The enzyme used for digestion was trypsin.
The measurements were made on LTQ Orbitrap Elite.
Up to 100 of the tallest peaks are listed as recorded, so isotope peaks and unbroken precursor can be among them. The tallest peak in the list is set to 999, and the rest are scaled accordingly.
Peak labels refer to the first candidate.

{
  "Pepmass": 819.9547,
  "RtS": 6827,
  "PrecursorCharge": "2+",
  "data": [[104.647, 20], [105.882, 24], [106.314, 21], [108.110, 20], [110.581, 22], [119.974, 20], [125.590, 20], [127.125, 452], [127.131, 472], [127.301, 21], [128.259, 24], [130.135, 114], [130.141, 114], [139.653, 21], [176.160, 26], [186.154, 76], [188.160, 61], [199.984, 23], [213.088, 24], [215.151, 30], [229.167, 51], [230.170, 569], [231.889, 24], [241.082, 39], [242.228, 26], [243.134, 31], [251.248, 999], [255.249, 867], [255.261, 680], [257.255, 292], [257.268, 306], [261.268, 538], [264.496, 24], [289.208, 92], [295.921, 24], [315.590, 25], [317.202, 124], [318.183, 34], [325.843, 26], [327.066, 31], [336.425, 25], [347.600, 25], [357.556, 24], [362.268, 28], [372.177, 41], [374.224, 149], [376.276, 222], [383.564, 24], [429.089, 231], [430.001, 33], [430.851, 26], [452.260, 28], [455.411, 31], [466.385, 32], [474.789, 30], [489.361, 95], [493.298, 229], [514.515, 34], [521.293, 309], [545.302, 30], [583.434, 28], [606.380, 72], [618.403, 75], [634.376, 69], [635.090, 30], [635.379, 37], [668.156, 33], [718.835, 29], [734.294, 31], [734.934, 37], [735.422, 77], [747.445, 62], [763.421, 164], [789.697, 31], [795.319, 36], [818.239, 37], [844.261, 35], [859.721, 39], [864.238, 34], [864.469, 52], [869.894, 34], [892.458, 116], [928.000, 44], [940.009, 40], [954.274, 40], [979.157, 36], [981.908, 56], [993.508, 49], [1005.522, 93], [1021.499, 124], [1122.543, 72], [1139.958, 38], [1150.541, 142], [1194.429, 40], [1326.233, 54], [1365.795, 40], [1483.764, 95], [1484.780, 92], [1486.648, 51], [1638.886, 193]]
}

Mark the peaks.
reporter at 127.125; reporter at 127.131; reporter at 130.135; reporter at 130.141; whole tag at 230.170; a1 at 289.208; b1 at 317.202; int. GFI at 318.183; int. IEE at 372.177; b2 at 374.224; y1 at 376.276; y2 at 489.361; a3 at 493.298; b3 at 521.293; a4 at 606.380; y3 at 618.403; b4 at 634.376; b4 isotope at 635.379; a5 at 735.422; y4 at 747.445; b5 at 763.421; a6 at 864.469; b6 at 892.458; a7 at 993.508; y6 at 1005.522; b7 at 1021.499; b8 at 1150.541

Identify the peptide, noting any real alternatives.
(tmt)-SGFIEEEELK(tmt), probability 0.99

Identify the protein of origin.
Parvalbumin (A0A3Q2CD15), residues 76 to 85 (not unique: other genes encoding it, 5).

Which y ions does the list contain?
y1, y2, y3, y4 and y6.

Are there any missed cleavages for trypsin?
There are none.